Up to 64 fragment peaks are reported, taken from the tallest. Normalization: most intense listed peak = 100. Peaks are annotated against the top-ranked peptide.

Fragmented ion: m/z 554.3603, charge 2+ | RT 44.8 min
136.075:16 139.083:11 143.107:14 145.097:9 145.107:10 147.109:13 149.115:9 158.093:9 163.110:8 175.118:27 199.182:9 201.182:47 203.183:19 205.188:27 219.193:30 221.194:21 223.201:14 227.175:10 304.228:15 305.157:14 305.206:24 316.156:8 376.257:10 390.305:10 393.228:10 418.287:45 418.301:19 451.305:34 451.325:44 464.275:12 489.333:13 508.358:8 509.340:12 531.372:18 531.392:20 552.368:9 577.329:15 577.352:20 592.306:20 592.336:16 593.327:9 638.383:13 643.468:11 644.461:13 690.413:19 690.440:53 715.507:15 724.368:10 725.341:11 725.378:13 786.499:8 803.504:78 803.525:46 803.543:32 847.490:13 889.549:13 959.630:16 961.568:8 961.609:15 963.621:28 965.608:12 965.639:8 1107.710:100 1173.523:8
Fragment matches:
m/z 175.118: y1 +R
m/z 393.228: y3 +AF
m/z 577.352: y5 +LA
m/z 690.440: y6 +I
m/z 418.301: b1 +(+304.21)-I
m/z 531.372: b2 +I
m/z 644.461: b3 +L
m/z 715.507: b4 +A
m/z 158.093: y1-NH3
m/z 305.157: y2-NH3
m/z 390.305: a1
Call: (+304.21)-IILAAFR
Assignment confidence: confident
Modifications: an iTRAQ 8-plex tag on the N-terminus | Formula: C46[13C]7H90N13[15N]O11 | Error: -5.3 ppm | Matched intensity: 17% | Backbone bonds with an ion: 5 of 6 | Protein match: V-type proton ATPase subunit H (ATP6V1H, A0ABI7XEG8) | Observed mass: 1106.706 Da | Order taken from the database: A5-F6

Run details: This sample is of Felis catus origin. The sample: time: 7 days post-infection. Proteins were subjected to digestion with trypsin. The mass spectrometer was TripleTOF 5600.